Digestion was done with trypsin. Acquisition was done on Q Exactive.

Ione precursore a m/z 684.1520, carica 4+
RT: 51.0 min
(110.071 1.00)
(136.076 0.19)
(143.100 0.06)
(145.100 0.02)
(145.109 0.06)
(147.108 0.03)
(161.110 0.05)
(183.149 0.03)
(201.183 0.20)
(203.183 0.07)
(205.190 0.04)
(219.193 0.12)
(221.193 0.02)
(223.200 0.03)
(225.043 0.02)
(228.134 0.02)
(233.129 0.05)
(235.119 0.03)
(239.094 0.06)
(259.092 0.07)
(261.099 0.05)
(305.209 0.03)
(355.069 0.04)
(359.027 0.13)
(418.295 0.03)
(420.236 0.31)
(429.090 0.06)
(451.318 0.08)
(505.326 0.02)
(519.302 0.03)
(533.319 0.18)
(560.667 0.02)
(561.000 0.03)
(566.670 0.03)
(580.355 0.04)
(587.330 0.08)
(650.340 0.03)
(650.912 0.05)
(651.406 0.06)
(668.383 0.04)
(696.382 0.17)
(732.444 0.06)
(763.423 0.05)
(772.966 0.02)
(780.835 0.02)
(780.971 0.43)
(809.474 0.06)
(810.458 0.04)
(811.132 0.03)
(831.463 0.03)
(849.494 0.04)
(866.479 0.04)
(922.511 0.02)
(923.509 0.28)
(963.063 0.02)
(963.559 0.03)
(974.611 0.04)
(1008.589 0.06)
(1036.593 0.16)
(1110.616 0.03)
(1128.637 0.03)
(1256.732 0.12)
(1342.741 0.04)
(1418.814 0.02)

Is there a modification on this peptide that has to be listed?
Modified: yes (an iTRAQ 8-plex tag on the N-terminus and an iTRAQ 8-plex tag on K19).

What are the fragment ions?
110.071 H immonium; 136.076 Y immonium; 228.134 LGG internal; 235.119 HP internal; 305.209 cleaved tag; 420.236 b1; 451.318 y1; 505.326 a2; 533.319 b2; 566.670 y12(3+); 580.355 y2; 587.330 b8(2+); 650.912 y9(2+); 668.383 a3; 696.382 b3; 732.444 y10(2+); 780.971 y11(2+); 809.474 b4; 849.494 y12(2+); 866.479 b5; 923.509 b6; 963.063 y15(2+); 963.559 y15(2+) isotope; 974.611 y6; 1036.593 b7

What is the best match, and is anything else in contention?
[iTRAQ8plex]-DIYLGGLHPYGLRPIIAEK[iTRAQ8plex] [99%]